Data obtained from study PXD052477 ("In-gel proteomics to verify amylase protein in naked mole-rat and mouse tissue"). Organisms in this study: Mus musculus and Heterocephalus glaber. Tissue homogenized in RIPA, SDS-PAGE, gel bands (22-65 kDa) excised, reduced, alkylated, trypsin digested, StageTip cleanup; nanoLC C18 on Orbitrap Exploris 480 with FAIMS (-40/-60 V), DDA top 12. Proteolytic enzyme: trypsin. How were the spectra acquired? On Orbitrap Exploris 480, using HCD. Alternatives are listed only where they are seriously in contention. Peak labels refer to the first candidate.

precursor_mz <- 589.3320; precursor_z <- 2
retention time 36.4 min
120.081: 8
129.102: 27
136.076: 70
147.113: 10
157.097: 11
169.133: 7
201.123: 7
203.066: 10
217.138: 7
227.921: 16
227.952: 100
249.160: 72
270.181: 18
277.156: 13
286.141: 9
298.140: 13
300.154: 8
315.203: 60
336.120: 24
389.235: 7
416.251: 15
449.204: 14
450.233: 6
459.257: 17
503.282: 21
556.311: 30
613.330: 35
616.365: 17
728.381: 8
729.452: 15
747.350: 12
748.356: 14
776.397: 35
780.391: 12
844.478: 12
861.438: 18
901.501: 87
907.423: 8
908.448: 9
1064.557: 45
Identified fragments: 901.501 (y9), 249.160 (a2), 136.076 (Imm-Y), 315.203 (y3), 1064.557 (y10), 129.102 (y1-18), 336.120 (int(YGD)), 503.282 (y5), 616.365 (y6), 729.452 (y7), 416.251 (y4), 449.204 (b4), 277.156 (b2), 844.478 (y8), 147.113 (y1), 286.141 (int(GDI)), 201.123 (y2-17)
Top candidate: IYGDIISTPAK 90%
Modified residues: none
Elemental formula: C54H88N12O17
Monoisotopic mass: 1176.6390 Da
Error: +8.8 ppm
Share of listed intensity explained: 56%
Bond coverage: 9 of 10
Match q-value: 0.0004
Measured neutral mass: 1176.649 Da